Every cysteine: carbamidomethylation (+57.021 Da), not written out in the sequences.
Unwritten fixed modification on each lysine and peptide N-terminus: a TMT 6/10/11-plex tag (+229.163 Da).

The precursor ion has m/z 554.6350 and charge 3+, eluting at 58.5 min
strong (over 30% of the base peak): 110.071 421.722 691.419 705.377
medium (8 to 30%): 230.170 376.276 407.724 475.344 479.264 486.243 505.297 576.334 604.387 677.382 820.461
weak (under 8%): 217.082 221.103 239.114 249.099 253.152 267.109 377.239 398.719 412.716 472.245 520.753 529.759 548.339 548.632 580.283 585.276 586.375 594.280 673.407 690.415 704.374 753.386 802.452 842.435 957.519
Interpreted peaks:
y1: 376.276
y2: 475.344
y3: 604.387
y4: 691.419
y5: 820.461
y6: 957.519
y6 2+: 479.264
b1: 377.239
b2: 505.297
b3: 576.334
b4: 705.377
b5: 842.435
b5 2+: 421.722
b6 2+: 486.243
b7 2+: 529.759
b8 2+: 594.280
y3-H2O: 586.375
y4-H2O: 673.407
y5-H2O: 802.452
b5-H2O 2+: 412.716
b7-H2O 2+: 520.753
b8-H2O 2+: 585.276
a3: 548.339
a4: 677.382
precursor-H2O 3+: 548.632
internal-ES: 217.082
internal-EH-CO: 239.114
internal-EH-H2O: 249.099
internal-EH: 267.109
immonium H: 110.071
cleaved tag: 230.170
Best hit: FQAEHESEVK
Chance of being right: 99%
PTMs: only the fixed ones; Chemical formula: C68[13C]8H118N16[15N]2O23; Error: +0.3 ppm; Intensity explained: 92%; Bond coverage: 9 of 9; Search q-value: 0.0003; Residues whose order the peaks leave open: none

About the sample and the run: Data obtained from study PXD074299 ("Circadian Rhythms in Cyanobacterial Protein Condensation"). This one is from Synechococcus elongatus PCC 7942 = FACHB-805. Pellet and supernatant proteins chloroform-methanol extracted, trypsin digested, TMT labelled and fractionated; nano C18 Reprosil column, 180 min ACN gradient, Orbitrap Fusion Lumos DDA top20 HCD. Recorded for this sample: strain: PCC 7942; time: dawn; extract: insoluble pellet fraction. Digestion: trypsin. Instrument = Orbitrap Fusion Lumos; fragmentation = HCD.